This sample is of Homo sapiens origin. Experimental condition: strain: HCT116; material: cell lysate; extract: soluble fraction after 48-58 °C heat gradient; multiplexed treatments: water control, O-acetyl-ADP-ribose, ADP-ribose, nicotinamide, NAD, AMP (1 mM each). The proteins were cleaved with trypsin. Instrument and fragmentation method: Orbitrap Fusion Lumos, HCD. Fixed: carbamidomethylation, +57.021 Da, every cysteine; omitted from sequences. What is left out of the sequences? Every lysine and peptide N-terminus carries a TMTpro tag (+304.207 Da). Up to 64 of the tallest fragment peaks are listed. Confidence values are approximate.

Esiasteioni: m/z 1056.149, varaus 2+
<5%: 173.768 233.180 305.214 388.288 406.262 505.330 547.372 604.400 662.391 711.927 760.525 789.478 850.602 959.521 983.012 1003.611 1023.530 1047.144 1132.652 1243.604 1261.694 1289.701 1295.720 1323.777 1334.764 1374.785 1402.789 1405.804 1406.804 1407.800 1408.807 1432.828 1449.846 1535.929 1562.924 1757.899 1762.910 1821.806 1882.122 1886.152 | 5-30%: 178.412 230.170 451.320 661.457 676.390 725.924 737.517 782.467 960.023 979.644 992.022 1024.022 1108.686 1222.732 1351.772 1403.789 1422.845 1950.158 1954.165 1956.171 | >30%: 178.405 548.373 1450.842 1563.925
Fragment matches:
  548.37 y(2)
  1563.93 b(8)
  1450.84 b(7)
  1351.77 b(6)
  725.92 b(7)²⁺
  737.52 b(1)
  676.39 b(6)²⁺
  782.47 b(8)²⁺
  661.46 y(3)
  979.64 b(3)
  1108.69 b(4)
  1422.85 a(7)
  451.32 y(1)
  1222.73 b(5)
  305.21 intact tag
  1047.14 parent-H2O²⁺
  850.60 b(2)
  1535.93 a(8)
  1323.78 a(6)
  1374.79 y(9)
  1003.61 y(6)
  760.53 y(4)
  1261.69 y(8)
  1132.65 y(7)
  1432.83 b(7)-H2O
Ranked matches:
- KLEENEVIPK (confident, 99%)
Modified residues: only the fixed ones; Molecular formula: C77[13C]21H166N16[15N]6O27; Explained intensity: 59%; Cleavages seen: 9 of 9; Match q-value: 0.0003; Source protein: Syndecan-4 (SDC4, P31431)